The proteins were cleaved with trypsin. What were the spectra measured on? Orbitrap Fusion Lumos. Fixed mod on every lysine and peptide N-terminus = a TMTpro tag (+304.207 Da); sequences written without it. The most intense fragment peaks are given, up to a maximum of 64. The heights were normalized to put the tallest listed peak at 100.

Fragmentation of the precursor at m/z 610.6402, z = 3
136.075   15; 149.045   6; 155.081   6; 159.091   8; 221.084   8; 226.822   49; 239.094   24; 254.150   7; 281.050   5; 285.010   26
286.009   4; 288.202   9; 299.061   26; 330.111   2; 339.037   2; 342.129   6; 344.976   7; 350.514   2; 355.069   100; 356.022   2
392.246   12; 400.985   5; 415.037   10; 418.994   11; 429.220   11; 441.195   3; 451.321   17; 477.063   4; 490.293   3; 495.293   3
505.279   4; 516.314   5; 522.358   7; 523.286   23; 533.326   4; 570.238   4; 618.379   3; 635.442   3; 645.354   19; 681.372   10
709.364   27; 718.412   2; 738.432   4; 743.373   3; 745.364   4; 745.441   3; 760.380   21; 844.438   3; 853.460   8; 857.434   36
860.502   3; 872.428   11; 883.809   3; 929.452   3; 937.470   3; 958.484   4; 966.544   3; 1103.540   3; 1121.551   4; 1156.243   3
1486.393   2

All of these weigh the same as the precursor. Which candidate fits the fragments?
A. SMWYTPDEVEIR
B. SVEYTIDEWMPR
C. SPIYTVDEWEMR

A - SMWYTPDEVEIR. Matched b and y ions by option: 12 for A, 1 for B and 1 for C.

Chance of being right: 99%
Fragment ions:
857.434  y_7+
709.364  b_3+
523.286  b_2+
760.380  y_6+
645.354  y_5+
136.075  immonium Y
392.246  b_1+
429.220  y_7++
872.428  b_4+
681.372  a_3+
288.202  y_2+
159.091  immonium W
342.129  PDE internal
516.314  y_4+
958.484  y_8+
1121.551  y_9+
570.238  PDEVE internal
505.279  b_2-H2O+
844.438  a_4+
1103.540  y_9-H2O+
495.293  a_2+
441.195  PDEV internal